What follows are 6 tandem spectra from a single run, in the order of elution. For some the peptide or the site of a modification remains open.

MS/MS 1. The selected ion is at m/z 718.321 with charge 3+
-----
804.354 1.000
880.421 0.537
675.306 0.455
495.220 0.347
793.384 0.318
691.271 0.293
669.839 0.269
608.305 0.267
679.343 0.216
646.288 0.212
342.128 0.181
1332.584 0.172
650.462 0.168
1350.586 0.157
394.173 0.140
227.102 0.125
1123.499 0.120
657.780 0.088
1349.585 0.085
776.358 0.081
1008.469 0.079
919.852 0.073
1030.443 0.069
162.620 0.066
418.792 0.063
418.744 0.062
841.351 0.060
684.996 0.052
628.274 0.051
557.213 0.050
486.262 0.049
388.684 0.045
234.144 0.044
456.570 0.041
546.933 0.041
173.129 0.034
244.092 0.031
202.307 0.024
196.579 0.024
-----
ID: SAC[Carbamidomethyl]K[Methyl]DDIPEDQSNAITC[Carbamidomethyl]SK [very low]; SAC[Carbamidomethyl]KD[Methyl]DIPEDQSNAITC[Carbamidomethyl]SK [very low]; SAC[Carbamidomethyl]KDD[Methyl]IPEDQSNAITC[Carbamidomethyl]SK [very low]
Fragment ions (first sequence):
y2	234.14
y3	394.17
y4	495.22
y5	608.31
y6	679.34
y7	793.38
y8	880.42
y9	1008.47
y10	1123.50
y12	1349.59
y12 2+	675.31
b6	691.27
b7	804.35
b9	1030.44
y7-NH3	776.36
y7-NH3 2+	388.68
y12-NH3	1332.58
PE internal	227.10
DQ internal	244.09
PED internal	342.13

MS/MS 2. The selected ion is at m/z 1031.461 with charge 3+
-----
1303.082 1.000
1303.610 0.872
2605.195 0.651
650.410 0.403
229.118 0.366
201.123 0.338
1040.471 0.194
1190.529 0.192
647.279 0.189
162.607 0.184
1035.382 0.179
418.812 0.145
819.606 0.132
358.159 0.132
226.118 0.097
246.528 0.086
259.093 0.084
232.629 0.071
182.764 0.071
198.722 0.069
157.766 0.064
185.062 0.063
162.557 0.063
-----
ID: DLEEPQSDVSTQDTTNQVVSRDPDC[Carbamidomethyl]QK isolated at M+1 [low]
Fragment ions:
y5	647.28
y21 2+	1190.53
y23	2605.20
y23 2+	1303.08
b2	229.12
b3	358.16
a2	201.12
PQ internal	226.12
EE internal	259.09

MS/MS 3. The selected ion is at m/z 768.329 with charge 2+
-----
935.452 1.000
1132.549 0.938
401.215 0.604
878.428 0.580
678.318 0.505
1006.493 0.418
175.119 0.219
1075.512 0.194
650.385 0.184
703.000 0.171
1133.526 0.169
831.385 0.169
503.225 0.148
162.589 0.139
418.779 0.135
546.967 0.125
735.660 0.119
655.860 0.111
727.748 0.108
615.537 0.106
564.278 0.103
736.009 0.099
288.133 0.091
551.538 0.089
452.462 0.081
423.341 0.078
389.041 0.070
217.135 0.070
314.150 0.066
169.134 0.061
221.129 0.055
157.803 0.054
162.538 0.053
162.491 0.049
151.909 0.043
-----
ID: GTFGS[Phospho]AGSINYPER [very high]
Fragment ions:
y1	175.12
y3	401.22
y4	564.28
y5	678.32
y7	878.43
y8	935.45
y9	1006.49
y10-H3PO4	1075.51
y11-H3PO4	1132.55
b3-H2O	288.13
b6-H3PO4	503.23

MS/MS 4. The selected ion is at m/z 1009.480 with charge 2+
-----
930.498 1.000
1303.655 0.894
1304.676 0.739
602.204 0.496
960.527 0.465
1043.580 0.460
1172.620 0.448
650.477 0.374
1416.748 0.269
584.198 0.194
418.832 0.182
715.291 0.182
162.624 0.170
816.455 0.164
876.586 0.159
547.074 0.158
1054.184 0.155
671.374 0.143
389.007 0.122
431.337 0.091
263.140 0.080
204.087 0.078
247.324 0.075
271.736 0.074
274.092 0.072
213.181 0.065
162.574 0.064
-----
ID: N[Deamidated]GGGDAEIMELNQQQTALK [high]
Fragment ions:
y7	816.46
y8	930.50
y9	1043.58
y10	1172.62
y11	1303.66
y12	1416.75
b7	602.20
b8	715.29
y6-NH3	671.37
b7-H2O	584.20

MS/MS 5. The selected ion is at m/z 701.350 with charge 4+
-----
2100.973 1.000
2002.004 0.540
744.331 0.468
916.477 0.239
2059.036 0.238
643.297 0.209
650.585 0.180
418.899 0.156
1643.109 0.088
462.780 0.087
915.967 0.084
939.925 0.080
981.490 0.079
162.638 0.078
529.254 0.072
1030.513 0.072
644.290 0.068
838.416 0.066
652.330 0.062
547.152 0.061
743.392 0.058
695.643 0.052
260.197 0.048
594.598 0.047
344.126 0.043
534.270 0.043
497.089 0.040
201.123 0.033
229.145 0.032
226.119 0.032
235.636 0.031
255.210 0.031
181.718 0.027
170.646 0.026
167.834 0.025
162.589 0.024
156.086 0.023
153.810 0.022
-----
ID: no peptide assigned

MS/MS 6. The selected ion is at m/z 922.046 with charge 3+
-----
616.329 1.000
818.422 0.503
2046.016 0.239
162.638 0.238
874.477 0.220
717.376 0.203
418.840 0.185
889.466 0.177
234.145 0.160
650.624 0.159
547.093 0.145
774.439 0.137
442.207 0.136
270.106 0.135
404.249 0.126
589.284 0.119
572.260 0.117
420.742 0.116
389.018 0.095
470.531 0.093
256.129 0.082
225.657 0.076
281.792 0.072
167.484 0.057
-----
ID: PASWFSDTADDQES[Phospho]GSNATTPDGISK [very low]; PASWFS[Phospho]DTADDQESGSNATTPDGISK [very low]; PASWFSDTADDQESGS[Phospho]NATTPDGISK [very low]; PASWFSDT[Phospho]ADDQESGSNATTPDGISK [very low]
Fragment ions (first sequence):
y2	234.15
y4	404.25
y6	616.33
y7	717.38
y8	818.42
y9	889.47
b3	256.13
b4	442.21
b5	589.28
PDG internal	270.11

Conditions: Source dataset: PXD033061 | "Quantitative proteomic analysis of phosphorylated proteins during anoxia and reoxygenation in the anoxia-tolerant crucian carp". The sample originates from Carassius carassius. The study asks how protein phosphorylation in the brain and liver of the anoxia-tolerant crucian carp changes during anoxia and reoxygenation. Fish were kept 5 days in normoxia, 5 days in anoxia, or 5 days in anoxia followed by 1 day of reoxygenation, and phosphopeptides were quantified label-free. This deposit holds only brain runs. Experimental condition: material: brain; extract: phosphopeptides (TiO2 enrichment). Proteins were subjected to digestion with trypsin. The instrument in this experiment was Q Exactive.